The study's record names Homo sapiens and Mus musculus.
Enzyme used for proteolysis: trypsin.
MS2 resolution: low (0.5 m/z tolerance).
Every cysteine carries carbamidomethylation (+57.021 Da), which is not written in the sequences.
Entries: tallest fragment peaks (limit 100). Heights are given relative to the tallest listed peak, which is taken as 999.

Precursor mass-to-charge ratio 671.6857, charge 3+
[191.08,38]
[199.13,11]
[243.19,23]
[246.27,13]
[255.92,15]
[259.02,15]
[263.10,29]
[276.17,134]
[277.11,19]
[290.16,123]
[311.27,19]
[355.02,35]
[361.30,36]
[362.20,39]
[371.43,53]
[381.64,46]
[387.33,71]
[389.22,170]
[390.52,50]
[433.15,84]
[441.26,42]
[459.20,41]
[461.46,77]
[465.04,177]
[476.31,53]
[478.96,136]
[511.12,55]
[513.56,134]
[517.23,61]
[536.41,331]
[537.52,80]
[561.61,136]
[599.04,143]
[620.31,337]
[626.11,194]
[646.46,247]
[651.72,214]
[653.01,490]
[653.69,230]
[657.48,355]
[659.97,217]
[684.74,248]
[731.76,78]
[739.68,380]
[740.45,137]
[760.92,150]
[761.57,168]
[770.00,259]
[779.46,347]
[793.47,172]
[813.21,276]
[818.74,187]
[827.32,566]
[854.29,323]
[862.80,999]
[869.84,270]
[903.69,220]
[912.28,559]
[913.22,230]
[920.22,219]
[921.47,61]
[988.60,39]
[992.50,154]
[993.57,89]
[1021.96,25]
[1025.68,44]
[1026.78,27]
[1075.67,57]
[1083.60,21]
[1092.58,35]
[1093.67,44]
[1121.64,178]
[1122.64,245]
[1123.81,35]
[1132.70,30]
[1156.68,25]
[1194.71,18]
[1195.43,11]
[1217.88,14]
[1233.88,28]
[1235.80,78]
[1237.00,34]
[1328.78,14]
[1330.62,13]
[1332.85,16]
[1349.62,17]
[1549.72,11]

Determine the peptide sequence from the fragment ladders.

Taking the precursor at m/z 671.6857 with its charge of 3+, we get a neutral mass of 2012.035 Da.

y-ion series, C-terminus onward, starting at 19.018 (water plus a proton):
y2 276.17: +257.15 = maybe A + W, or C(+57.02) + P, or E + K/Q, or R + T; order not shown
y3 389.22: +113.05 = L/I
y4 536.41: +147.19 = F
y6 779.46: +243.05 = maybe D + K/Q, or E + N, or G + W, or R + S; order not shown
y(n) 1092.58: +313.12 = an unassigned stretch
From the last y ion up to MH+: 920.46 = an unassigned stretch

b series, read from the N-terminus, starting from a proton (1.007):
b(n) 191.08: +190.07 = an unassigned stretch
b(n) 290.16: +99.08 = V
b(n) 361.30: +71.14 = A
b(n) 476.31: +115.01 = D
b(n) 646.46: +170.15 = maybe A + V, or G + L/I; order not shown
b(n) 793.47: +147.01 = F
b(n) 921.47: +128.00 = K/Q
b(n) 992.50: +71.03 = A
b(n) 1121.64: +129.14 = E

From b 1121.64, y 779.46 and the neutral mass: 112.95 = L/I

Reading, N- to C-terminus: [190.07]VAD[170.15]F(K/Q)AEL[243.05]FL[257.15] (unresolved stretches are given as masses). L is written for L/I.

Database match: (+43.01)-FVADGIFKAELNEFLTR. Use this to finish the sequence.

- (+43.01)-F: calculated 190.074, observed 190.07
- GI: calculated 170.106, observed 170.15
- NE: calculated 243.086, observed 243.05
- TR: calculated 257.149, observed 257.15
Total: 2012.037 Da calculated, 2012.035 Da from the precursor.

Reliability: 90%
Peaks accounted for: 862.80: y15^2+, 827.32: y14^2+, 912.28: y16^2+, 739.68: b13^2+, 779.46: y6, 536.41: y4, 813.21: b14^2+, 869.84: b15^2+, 684.74: y11^2+, 646.46: b6, 920.22: b16^2+, 1121.64: b10, 793.47: b7, 389.22: y3, 992.50: b9, 561.61: b10^2+, 276.17: y2, 513.56: y13^3+, 290.16: b2, 993.57: b9 iso1, 537.52: y4 iso1, 461.46: b8^2+, 921.47: b8, 1075.67: y9-NH3, 476.31: b4, 371.43: y3-H2O, 390.52: y6^2+, 191.08: b1, 361.30: b3, 1092.58: y9